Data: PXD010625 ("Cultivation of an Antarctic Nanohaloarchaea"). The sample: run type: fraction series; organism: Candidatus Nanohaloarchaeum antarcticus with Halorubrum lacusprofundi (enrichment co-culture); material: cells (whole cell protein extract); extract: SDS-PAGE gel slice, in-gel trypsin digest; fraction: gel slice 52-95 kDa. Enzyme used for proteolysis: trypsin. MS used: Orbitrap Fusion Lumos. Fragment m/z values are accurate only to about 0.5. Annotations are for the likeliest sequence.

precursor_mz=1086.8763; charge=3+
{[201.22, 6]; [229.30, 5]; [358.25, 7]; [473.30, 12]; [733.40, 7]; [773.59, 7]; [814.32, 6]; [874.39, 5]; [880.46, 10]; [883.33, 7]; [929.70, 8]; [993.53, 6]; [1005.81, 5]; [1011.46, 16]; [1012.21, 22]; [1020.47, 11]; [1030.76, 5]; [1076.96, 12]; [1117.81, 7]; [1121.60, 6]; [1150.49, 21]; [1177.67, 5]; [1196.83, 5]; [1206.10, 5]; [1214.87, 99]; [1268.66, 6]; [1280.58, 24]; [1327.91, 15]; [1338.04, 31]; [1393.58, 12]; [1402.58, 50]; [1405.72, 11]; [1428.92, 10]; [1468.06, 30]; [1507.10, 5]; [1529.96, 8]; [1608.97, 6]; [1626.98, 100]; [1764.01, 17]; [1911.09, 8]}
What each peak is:
773.59,y7
929.70,y9 +GV
1030.76,y10 +T
1117.81,y11 +S
1327.91,y13 +LP
1428.92,y14 +T
1529.96,y15 +T
1626.98,y16 +P
1764.01,y17 +H
1911.09,y18 +F
1020.47,y19²⁺ +Q
1076.96,y20²⁺ +I
1150.49,y21²⁺ +F
1280.58,y23²⁺ +ME
1338.04,y24²⁺ +D
1402.58,y25²⁺ +E
1468.06,y26²⁺ +M
1196.83,y12-H2O
1608.97,y16-H2O
1393.58,y25-H2O²⁺
1011.46,y27³⁺ or y19-H2O²⁺
1214.87,y12 or y22²⁺
Candidates: {"AGVPMEDMEFIQFHPTTLPSTGVLISEGVR": "99%"}
Modified residues: none
Formula: C145H228N36O45S2
Precursor mass error: -0.9 ppm
Intensity explained: 78%
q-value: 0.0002
Measured neutral mass: 3257.607 Da
Residues whose order the peaks leave open: A1-P4, M8-E9, L18-P19, G22-V23, L24-R30